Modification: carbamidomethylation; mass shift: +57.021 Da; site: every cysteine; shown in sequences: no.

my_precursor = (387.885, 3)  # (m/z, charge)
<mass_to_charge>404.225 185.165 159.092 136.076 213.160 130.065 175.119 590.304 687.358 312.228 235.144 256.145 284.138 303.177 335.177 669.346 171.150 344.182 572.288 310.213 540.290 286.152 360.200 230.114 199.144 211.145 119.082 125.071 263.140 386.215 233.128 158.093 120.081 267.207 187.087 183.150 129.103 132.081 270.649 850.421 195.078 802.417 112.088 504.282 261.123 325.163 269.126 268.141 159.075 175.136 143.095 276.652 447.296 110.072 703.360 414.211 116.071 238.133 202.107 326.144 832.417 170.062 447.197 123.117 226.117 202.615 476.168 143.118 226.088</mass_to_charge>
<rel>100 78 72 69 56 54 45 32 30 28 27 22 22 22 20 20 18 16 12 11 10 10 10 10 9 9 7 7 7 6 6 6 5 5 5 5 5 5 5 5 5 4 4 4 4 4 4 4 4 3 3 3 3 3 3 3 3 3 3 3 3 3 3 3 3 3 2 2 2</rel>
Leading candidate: LVVYPWTQR [0.99]
Molecular formula: C56H84N14O13; Matched intensity: 77%; Bond coverage: 7 of 8; Cleavage: one end was not made by the enzyme
Annotated peaks: R-NH3 immonium at 112.09, Y immonium at 136.08, y1-NH3 at 158.09, W immonium at 159.09, internal VV-CO at 171.15, y1 at 175.12, a2 at 185.17, internal VV at 199.14, y3^2 at 202.62, b2 at 213.16, internal TQ at 230.11, internal YP-CO at 233.13, internal VY-CO at 235.14, internal PW-CO at 256.15, internal YP at 261.12, internal VY at 263.14, internal PW at 284.14, y2-NH3 at 286.15, y2 at 303.18, b3 at 312.23, y5-H2O^2 at 335.18, y5^2 at 344.18, y3-H2O at 386.22, y3 at 404.23, y4-H2O at 572.29, y4 at 590.30, y5-H2O at 669.35, y5 at 687.36, y6-H2O at 832.42, y6 at 850.42

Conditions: The biological material was derived from Homo sapiens. The study asks whether a non-polymerizing form of uromodulin that keeps the external hydrophobic patch (THP+EHP) exists in urine and serum. Uromodulin was immunoprecipitated from human urine (after removing polymerizing THP) or from serum and digested with trypsin or chymotrypsin to map its C terminus by LC-MS/MS with different fragmentation modes. Sample conditions: material: urine; method: Orbitrap Exploris 480, FAIMS 3 compensation voltages, 180 min gradient. The protease used was trypsin. Fragmentation | HCD.